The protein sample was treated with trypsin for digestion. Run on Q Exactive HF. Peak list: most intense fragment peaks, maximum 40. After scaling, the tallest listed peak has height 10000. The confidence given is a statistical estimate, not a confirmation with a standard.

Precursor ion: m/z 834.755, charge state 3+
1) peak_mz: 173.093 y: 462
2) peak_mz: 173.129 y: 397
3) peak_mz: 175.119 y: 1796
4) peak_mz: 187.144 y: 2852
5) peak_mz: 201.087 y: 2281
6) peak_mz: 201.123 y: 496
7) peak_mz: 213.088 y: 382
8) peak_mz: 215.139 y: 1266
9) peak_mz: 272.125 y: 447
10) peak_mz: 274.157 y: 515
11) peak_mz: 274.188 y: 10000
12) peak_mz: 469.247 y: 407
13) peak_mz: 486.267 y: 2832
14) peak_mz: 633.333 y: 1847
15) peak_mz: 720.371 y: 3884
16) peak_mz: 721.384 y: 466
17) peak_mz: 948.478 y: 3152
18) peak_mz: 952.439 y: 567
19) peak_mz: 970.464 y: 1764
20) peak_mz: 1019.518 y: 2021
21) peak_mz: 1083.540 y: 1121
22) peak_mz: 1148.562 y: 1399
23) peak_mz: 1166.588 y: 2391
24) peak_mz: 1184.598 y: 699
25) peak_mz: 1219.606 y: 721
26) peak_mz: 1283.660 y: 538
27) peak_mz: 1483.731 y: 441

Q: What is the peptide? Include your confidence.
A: TLFEDHGGLLTVAEALDSFPDVR (99%)

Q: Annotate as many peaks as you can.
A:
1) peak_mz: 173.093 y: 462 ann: int. AE-CO
2) peak_mz: 173.129 y: 397 ann: int. TV-CO
3) peak_mz: 175.119 y: 1796 ann: y1
4) peak_mz: 187.144 y: 2852 ann: a2
5) peak_mz: 201.087 y: 2281 ann: int. AE
6) peak_mz: 201.123 y: 496 ann: int. TV
7) peak_mz: 213.088 y: 382 ann: int. PD
8) peak_mz: 215.139 y: 1266 ann: b2
9) peak_mz: 272.125 y: 447 ann: int. AEA
10) peak_mz: 274.157 y: 515 ann: none
11) peak_mz: 274.188 y: 10000 ann: y2
12) peak_mz: 469.247 y: 407 ann: y4-NH3
13) peak_mz: 486.267 y: 2832 ann: y4
14) peak_mz: 633.333 y: 1847 ann: y5
15) peak_mz: 720.371 y: 3884 ann: y6
16) peak_mz: 721.384 y: 466 ann: none
17) peak_mz: 948.478 y: 3152 ann: y8
18) peak_mz: 952.439 y: 567 ann: b9-H2O
19) peak_mz: 970.464 y: 1764 ann: b9
20) peak_mz: 1019.518 y: 2021 ann: y9
21) peak_mz: 1083.540 y: 1121 ann: b10
22) peak_mz: 1148.562 y: 1399 ann: y10
23) peak_mz: 1166.588 y: 2391 ann: b11-H2O
24) peak_mz: 1184.598 y: 699 ann: b11
25) peak_mz: 1219.606 y: 721 ann: y11
26) peak_mz: 1283.660 y: 538 ann: b12
27) peak_mz: 1483.731 y: 441 ann: b14

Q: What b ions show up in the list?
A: b2, b9, b10, b11, b12 and b14.

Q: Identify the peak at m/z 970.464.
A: What appears at m/z 970.464 is b9, namely the first 9 residues (TLFEDHGGL), charge 1+.

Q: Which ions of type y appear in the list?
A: y1, y2, y4, y5, y6, y8, y9, y10 and y11.

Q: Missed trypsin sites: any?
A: No site was missed.